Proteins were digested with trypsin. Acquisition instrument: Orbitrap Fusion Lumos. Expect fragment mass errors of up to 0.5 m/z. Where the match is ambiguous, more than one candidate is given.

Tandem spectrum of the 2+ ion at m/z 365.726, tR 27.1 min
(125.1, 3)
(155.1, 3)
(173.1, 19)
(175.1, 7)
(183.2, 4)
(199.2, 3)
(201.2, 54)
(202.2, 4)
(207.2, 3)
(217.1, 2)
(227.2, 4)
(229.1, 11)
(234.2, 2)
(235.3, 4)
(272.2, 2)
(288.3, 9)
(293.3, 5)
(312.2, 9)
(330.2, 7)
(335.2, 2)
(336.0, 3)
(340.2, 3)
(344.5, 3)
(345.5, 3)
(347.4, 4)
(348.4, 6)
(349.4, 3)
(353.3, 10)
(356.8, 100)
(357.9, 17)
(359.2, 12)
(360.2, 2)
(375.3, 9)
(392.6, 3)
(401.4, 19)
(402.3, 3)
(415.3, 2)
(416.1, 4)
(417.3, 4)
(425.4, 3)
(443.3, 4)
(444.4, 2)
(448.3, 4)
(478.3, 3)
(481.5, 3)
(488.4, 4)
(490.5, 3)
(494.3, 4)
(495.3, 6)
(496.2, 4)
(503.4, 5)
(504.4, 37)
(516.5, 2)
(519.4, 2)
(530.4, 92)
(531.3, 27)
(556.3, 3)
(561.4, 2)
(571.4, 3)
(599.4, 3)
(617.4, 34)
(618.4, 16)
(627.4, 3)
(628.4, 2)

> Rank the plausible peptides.
ISSKPAK, probability 90%

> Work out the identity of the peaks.
173.1 a2; 183.2 b2-H2O; 201.2 b2; 288.3 b3; 356.8 precursor-H2O^2; 443.3 y4; 495.3 b5-H2O; 530.4 y5; 531.3 y5 M+1; 599.4 y6-H2O; 617.4 y6; 618.4 y6 M+1